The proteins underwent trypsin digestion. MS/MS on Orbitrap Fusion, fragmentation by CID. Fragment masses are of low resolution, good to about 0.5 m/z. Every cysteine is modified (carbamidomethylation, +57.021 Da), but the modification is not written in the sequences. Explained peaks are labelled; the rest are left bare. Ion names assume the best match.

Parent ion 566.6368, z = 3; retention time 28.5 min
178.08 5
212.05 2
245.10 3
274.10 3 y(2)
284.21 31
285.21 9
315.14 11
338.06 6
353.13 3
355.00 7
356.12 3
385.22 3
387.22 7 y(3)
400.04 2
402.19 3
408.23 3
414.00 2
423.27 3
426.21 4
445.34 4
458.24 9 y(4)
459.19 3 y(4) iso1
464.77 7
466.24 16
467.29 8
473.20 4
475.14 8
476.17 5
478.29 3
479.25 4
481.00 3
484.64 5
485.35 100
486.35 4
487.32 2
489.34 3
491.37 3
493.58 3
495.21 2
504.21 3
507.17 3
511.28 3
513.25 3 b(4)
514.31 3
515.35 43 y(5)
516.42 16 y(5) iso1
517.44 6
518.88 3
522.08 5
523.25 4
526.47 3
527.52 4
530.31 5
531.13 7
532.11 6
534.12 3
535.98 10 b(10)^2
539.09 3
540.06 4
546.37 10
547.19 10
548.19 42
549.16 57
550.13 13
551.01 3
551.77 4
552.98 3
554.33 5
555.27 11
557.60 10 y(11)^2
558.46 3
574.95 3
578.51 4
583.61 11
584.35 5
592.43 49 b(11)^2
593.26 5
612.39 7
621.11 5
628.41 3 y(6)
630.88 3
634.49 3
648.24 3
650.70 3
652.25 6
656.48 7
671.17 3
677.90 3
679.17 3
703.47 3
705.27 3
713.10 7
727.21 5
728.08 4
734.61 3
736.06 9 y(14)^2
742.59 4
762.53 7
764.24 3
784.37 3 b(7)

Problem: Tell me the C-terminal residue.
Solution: Arginine (R)

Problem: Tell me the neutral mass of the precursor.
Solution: Neutral mass: 1696.889 Da; formula: (m/z − 1.00728) × 3.

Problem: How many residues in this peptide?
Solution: 16 residues.

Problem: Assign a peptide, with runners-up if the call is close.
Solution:
1) NLERAEAGDNLGALVR (prob. 0.99)

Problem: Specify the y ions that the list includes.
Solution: y2, y3, y4, y5, y6, y11 and y14.